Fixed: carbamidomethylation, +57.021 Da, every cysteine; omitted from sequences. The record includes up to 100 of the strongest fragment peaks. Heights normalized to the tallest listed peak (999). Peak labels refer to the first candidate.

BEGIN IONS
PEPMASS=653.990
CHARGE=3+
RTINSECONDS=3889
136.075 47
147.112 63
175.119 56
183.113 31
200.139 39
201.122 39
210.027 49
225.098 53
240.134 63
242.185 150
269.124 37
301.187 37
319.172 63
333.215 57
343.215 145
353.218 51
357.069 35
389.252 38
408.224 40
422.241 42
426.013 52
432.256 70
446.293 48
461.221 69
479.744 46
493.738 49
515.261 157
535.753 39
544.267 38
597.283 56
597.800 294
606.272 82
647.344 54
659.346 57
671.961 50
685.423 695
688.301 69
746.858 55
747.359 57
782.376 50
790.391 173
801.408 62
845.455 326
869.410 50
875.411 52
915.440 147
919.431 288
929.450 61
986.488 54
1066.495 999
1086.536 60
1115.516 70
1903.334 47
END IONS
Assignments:
y1	147.112
y3	333.215
y4	446.293
y7	685.423
y7^2	343.215
y8	845.455
b7	688.301
b9	915.440
b10	986.488
b10^2	493.738
b11	1115.516
internal PAA	240.134
internal PAAL	353.218
Call: AGGCVKDINAECPAALSVK
Estimated confidence: 0.90
Share of listed intensity explained: 33%
Bond coverage: 8 of 18
Precursor neutral mass: 1958.948 Da
Stretches of unproven order: A1-D7, I8-N9, P13-A15, S17-V18

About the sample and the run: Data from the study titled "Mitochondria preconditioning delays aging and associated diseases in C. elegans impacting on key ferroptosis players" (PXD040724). The sample originates from Caenorhabditis elegans. The peptides come from proteins digested with trypsin. These spectra were measured on Q Exactive.